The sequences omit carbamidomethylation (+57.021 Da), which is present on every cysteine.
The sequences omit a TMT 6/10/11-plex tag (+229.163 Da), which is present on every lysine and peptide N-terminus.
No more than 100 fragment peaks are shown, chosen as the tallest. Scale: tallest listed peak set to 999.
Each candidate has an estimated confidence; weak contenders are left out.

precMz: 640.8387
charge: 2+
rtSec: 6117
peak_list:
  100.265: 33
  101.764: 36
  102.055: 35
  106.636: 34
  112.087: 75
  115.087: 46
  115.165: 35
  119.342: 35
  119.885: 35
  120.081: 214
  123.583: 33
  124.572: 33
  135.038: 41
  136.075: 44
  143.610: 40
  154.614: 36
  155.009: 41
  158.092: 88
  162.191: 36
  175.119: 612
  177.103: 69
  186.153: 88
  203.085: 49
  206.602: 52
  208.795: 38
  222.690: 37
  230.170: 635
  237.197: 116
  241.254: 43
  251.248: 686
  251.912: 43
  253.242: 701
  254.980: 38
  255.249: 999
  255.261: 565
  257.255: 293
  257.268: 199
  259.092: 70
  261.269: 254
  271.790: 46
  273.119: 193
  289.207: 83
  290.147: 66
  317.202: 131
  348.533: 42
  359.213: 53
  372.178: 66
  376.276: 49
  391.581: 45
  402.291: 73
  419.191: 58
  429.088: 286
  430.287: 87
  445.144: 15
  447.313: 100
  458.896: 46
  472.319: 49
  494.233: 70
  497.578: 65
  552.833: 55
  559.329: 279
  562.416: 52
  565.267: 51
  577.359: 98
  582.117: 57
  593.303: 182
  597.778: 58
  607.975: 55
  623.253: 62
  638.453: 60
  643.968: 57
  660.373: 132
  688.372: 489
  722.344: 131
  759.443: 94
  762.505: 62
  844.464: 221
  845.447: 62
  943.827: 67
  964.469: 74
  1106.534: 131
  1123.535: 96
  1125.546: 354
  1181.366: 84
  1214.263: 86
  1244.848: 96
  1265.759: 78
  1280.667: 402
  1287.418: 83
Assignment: SLEEVGFDR - 0.99
Mods: only the fixed ones
Error: +1.3 ppm
Intensity explained: 37%
From protein: Si:ch211-175m2.5 (A0A3Q2DFW1)
Species: Cyprinodon variegatus
Measured neutral mass: 1279.663 Da
Marked peaks: 230.170: whole tag, 175.119: y1, 688.372: b4, 1280.667: parent, 559.329: b3, 844.464: b6, 120.081: immonium F, 273.119: y2-NH3, 593.303: y5, 660.373: a4, 722.344: y6, 317.202: b1, 158.092: y1-NH3, 430.287: b2, 289.207: a1, 112.087: immonium R-NH3, 964.469: y8, 402.291: a2, 494.233: y4, 290.147: y2, 372.178: internal LEE, 419.191: internal VGFD, 102.055: immonium E

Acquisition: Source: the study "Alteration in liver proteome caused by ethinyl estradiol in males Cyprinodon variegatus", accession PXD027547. Source organism: Cyprinodon variegatus. Experimental condition: run type: fraction series; material: liver; sex: male; TMT mix: 5 ethinyl estradiol 100 ng/L pools and 5 solvent control (DMSO) pools; time: 7 days exposure. Cleaved with trypsin. Acquisition was done on LTQ Orbitrap Elite.